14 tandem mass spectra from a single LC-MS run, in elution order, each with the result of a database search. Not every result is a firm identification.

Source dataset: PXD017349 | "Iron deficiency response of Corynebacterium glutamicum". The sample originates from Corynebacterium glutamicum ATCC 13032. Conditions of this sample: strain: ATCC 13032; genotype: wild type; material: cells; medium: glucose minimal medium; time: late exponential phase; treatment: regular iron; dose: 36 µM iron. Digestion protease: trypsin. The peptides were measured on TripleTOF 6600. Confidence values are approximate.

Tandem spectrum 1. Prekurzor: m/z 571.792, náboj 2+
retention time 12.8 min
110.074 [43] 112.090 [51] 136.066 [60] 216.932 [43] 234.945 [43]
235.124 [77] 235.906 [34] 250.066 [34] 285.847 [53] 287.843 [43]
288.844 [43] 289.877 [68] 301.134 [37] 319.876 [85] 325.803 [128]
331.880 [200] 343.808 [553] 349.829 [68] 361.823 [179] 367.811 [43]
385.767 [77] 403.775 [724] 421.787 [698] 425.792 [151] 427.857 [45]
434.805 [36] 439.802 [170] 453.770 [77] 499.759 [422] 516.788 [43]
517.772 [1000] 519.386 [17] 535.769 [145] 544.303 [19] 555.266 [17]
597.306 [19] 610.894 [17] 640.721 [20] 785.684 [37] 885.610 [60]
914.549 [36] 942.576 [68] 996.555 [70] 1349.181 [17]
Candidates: unknown

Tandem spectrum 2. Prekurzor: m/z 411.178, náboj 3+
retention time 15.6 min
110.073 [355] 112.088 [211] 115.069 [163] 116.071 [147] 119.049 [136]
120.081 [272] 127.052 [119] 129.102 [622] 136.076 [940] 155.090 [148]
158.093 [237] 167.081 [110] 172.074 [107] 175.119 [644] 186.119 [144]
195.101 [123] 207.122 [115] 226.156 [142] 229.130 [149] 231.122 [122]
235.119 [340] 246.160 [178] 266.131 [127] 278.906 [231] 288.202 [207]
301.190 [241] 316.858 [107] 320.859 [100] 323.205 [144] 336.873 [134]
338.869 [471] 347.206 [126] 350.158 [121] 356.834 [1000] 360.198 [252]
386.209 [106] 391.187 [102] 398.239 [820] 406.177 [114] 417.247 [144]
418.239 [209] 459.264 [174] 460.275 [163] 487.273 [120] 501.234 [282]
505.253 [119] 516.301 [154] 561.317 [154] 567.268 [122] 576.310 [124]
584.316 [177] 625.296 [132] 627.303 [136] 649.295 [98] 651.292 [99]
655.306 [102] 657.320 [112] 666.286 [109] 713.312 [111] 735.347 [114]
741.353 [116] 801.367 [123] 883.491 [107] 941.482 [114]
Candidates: no peptide assigned

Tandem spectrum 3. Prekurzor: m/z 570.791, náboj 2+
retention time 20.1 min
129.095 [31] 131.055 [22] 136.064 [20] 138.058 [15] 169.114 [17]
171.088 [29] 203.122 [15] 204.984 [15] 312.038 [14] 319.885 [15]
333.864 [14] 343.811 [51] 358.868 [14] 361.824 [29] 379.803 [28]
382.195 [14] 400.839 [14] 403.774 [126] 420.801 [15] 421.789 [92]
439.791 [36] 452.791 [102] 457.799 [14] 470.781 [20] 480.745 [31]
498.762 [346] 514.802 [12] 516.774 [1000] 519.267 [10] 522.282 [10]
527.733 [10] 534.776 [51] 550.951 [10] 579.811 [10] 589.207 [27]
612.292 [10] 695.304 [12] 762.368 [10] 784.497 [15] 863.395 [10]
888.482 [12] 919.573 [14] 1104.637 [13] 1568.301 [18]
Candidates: none found

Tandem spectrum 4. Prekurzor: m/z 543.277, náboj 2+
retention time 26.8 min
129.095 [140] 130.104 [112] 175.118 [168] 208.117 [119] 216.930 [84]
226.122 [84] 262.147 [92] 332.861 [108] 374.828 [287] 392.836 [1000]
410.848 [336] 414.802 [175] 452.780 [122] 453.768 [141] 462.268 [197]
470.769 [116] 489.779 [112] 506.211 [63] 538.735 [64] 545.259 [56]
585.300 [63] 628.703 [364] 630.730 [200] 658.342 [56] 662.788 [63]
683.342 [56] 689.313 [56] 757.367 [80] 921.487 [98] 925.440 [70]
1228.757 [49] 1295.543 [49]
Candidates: unidentified

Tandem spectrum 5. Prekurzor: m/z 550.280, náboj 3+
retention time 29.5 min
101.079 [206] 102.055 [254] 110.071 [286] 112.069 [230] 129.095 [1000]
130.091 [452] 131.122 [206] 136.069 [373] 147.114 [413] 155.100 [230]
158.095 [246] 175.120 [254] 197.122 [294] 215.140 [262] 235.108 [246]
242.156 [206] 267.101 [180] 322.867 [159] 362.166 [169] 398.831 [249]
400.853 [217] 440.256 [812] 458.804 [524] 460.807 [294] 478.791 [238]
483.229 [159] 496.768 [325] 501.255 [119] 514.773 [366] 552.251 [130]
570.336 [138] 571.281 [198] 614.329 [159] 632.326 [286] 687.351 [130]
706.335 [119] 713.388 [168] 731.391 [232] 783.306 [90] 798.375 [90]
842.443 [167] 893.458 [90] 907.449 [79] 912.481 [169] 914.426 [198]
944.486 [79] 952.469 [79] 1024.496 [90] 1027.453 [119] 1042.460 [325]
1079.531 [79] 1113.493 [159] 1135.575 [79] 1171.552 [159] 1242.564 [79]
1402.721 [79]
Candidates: no confident match

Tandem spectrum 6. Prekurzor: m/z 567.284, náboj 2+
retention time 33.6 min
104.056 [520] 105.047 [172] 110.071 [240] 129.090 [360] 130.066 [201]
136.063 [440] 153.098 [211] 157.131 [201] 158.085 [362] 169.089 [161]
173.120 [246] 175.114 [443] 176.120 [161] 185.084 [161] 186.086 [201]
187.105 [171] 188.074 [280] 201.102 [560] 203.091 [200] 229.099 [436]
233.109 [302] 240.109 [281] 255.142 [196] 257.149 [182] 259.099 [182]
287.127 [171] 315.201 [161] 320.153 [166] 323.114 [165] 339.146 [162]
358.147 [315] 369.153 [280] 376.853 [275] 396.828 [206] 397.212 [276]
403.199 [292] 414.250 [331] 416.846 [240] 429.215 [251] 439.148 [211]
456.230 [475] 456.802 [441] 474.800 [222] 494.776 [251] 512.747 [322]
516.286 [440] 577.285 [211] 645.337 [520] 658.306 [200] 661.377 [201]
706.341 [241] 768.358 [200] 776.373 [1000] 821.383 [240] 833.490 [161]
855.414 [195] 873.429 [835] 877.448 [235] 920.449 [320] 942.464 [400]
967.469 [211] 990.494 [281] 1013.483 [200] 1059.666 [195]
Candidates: unknown

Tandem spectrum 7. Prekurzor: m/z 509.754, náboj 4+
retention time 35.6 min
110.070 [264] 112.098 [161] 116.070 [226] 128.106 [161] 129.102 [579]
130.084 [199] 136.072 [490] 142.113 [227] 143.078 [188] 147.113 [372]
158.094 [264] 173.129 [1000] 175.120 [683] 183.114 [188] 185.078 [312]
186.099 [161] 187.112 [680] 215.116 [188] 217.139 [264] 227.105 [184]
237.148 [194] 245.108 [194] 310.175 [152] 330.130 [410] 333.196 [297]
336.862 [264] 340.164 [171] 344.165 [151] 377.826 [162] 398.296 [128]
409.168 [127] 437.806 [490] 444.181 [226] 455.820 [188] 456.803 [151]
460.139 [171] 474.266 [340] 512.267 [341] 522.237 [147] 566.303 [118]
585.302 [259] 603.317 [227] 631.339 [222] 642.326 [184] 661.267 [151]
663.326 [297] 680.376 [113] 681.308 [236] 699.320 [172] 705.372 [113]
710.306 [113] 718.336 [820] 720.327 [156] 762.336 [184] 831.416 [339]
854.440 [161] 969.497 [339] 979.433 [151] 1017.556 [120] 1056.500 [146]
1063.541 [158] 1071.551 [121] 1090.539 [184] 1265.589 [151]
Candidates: unknown

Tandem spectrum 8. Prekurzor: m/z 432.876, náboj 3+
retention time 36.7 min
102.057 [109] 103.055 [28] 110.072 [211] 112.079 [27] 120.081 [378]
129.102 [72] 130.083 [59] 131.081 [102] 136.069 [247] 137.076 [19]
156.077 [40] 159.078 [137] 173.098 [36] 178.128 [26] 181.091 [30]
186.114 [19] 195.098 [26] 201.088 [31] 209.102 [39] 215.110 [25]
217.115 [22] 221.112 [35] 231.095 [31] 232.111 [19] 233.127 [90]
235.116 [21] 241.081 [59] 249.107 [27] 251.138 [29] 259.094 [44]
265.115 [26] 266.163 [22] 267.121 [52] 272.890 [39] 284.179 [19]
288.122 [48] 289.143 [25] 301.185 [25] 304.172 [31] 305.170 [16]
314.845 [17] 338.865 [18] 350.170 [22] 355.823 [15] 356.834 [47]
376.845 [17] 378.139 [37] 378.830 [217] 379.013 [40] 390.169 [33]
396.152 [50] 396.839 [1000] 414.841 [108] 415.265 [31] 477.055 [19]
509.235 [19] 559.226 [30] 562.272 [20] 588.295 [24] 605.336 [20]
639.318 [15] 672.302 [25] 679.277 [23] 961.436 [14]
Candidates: none found

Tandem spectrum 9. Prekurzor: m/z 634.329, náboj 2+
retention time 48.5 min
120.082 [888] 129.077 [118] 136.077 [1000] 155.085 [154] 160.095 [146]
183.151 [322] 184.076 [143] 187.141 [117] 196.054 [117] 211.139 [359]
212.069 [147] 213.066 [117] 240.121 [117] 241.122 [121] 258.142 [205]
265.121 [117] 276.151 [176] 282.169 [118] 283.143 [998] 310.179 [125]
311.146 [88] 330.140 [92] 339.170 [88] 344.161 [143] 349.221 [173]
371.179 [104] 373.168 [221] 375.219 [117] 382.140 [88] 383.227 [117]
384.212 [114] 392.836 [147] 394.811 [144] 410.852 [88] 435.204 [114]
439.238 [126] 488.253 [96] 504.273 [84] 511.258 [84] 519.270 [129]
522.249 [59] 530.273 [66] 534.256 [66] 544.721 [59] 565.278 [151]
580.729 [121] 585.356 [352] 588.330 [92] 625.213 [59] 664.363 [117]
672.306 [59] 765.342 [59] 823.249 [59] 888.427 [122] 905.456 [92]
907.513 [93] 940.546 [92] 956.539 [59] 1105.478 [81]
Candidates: none found

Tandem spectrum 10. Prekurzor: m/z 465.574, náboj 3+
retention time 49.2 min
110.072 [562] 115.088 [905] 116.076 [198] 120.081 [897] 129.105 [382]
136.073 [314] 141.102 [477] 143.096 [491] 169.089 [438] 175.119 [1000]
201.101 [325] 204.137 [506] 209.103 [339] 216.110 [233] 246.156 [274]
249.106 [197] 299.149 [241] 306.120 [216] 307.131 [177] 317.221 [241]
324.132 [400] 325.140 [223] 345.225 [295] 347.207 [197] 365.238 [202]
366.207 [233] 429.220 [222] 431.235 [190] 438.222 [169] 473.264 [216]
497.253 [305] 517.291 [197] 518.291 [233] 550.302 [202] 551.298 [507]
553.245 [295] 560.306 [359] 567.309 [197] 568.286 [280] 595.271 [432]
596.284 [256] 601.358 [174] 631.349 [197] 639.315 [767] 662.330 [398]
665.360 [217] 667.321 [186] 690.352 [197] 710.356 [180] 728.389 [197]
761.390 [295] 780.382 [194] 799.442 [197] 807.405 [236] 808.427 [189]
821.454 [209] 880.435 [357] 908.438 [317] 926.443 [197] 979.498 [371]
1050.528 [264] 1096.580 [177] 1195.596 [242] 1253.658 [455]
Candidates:
#1 AQTTSFERDLAR, tentative
Ion assignments: 120.081 immonium F; 175.119 y1; 246.156 y2; 497.253 y8++; 662.330 y11++; 1195.596 y10

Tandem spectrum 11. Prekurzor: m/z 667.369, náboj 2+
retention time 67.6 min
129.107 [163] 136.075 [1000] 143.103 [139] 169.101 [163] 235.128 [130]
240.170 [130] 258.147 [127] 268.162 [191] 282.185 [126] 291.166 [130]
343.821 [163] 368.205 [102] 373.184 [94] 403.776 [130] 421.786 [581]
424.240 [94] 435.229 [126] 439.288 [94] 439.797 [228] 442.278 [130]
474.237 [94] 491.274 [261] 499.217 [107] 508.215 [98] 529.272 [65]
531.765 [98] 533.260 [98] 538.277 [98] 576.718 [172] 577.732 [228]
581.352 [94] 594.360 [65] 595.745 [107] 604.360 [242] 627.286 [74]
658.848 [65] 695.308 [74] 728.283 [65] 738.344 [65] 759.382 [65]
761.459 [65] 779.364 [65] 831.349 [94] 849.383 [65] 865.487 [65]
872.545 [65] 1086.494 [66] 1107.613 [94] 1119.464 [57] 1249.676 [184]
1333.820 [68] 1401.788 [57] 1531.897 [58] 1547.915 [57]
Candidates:
#1 EGYLPAVITVSGK, tentative
Ion assignments: 136.075 immonium Y; 291.166 y3; 491.274 y5; 604.360 y6; 658.848 p-NH3++

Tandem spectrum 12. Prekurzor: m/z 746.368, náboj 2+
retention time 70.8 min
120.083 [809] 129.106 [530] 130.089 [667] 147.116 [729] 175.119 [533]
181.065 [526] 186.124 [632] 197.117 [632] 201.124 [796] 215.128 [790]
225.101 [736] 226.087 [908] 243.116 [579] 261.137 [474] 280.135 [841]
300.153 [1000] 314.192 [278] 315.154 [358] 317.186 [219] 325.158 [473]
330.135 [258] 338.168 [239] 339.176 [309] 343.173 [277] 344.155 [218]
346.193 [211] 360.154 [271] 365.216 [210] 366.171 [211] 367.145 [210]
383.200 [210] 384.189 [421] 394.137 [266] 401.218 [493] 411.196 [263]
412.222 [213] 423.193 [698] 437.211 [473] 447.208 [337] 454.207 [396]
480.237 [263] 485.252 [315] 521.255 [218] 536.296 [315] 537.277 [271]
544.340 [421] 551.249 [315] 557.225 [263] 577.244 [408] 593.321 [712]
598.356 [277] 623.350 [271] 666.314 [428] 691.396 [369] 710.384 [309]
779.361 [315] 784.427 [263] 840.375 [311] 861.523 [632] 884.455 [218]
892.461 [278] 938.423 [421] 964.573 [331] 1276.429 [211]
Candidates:
#1 QNVEEGLGEIFEK, speculative
#2 QWAEREAKGNFR, speculative
Different peptides fit this precursor.
Ion assignments (best match): 120.083 immonium F; 130.089 y1-NH3; 147.116 y1; 225.101 b2-H2O; 892.461 y8; 938.423 b9-H2O

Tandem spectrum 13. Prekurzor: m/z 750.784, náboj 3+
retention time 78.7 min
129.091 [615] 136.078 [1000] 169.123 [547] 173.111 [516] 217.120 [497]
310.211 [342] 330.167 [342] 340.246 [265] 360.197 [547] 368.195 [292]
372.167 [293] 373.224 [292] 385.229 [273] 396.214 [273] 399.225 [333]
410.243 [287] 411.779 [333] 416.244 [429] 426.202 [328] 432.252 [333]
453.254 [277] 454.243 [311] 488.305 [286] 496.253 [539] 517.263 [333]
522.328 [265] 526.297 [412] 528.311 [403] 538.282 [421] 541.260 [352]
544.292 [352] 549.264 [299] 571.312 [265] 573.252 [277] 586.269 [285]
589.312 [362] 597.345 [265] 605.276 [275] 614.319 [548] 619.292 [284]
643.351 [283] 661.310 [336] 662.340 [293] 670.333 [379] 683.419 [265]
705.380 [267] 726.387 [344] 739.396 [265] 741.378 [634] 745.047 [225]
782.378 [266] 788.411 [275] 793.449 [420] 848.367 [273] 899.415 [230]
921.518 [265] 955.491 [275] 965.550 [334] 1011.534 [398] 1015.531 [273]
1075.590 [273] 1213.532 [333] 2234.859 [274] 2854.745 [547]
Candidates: no reliable match

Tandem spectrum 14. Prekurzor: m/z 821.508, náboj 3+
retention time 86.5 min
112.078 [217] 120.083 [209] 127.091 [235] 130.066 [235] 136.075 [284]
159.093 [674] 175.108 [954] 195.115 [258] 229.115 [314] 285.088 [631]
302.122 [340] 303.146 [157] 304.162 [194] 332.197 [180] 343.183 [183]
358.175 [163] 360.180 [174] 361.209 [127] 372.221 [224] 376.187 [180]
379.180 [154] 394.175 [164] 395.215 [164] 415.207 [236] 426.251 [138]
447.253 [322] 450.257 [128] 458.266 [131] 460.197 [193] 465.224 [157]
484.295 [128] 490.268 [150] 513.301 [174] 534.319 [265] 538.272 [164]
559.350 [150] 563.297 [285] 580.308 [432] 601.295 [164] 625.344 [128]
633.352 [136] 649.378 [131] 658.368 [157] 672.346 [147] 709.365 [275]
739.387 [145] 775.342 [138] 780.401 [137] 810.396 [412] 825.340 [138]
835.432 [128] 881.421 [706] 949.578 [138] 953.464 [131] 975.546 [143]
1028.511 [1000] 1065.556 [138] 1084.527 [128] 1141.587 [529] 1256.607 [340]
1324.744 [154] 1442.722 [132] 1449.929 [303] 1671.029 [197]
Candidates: unassigned